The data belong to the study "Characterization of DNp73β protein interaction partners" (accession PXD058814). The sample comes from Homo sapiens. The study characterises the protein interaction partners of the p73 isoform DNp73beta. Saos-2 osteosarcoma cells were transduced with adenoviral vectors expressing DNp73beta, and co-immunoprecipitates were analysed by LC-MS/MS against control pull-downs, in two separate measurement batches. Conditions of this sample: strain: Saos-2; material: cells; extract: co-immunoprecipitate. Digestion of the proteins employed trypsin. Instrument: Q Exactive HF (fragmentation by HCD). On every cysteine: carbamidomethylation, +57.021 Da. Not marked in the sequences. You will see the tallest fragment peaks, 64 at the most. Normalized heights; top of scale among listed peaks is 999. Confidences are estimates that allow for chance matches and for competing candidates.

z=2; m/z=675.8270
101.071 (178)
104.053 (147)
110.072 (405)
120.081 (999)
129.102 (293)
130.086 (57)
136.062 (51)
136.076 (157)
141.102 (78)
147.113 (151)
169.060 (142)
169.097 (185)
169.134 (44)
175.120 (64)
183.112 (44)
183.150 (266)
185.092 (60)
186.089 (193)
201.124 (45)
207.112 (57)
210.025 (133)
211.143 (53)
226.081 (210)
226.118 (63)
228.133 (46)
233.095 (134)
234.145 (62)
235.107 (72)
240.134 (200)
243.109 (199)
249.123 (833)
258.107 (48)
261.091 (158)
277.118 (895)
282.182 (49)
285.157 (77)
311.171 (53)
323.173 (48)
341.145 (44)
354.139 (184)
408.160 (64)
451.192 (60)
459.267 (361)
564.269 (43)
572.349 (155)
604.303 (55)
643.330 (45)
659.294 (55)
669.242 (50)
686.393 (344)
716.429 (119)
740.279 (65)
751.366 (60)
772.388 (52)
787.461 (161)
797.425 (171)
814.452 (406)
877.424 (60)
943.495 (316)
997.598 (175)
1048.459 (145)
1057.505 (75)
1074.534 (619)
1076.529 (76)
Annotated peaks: {"y(4)": 459.267, "y(5) +L": 572.349, "y(6) +N": 686.393, "y(7) +Q": 814.452, "y(8) +E": 943.495, "y(9) +M": 1074.534, "b(2) +FE": 277.118, "b(3) +M": 408.160, "y(3)-H2O": 285.157, "y(7)-NH3": 797.425, "y(9)-NH3": 1057.505, "a(2)": 249.123, "internal QG": 186.089, "internal NL": 228.133, "internal EM-CO": 233.095, "internal QN": 243.109, "internal EQ": 258.107, "internal EM": 261.091, "immonium Q": 101.071, "immonium M": 104.053, "immonium F": 120.081}
Matches:
1. FEMEQNLRQGV, probability 99%
Elemental formula: C57H91N17O19S
Mass error: -0.2 ppm
Matched intensity: 59%
Bonds covered: 6 of 10
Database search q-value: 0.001
Order not fixed by the main ion series: F1-E2, R8-V11